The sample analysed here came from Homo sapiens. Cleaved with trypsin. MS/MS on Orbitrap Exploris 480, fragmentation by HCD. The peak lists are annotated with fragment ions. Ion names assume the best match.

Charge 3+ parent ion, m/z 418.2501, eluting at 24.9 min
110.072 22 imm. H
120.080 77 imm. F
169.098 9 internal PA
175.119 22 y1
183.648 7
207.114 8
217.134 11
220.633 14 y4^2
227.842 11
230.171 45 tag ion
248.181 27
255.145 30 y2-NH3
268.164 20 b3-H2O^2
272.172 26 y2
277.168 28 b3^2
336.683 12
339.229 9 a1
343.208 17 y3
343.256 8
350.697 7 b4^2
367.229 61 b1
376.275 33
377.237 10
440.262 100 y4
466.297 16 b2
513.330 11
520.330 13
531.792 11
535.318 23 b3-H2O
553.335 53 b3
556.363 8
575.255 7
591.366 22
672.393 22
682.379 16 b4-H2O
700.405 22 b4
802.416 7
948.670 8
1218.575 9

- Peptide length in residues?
  Peptide length = 9 residues.

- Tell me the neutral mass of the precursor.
  Computed: 1251.728 Da. Method: (m/z − 1.00728) × 3.

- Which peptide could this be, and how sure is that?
  - [TMT6plex]-HVSFLPAPR: 99%

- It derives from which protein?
  Carbonic anhydrase-related protein 11 (CA11, O75493), residues 106 to 114.

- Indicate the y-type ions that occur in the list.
  y1, y2, y3 and y4.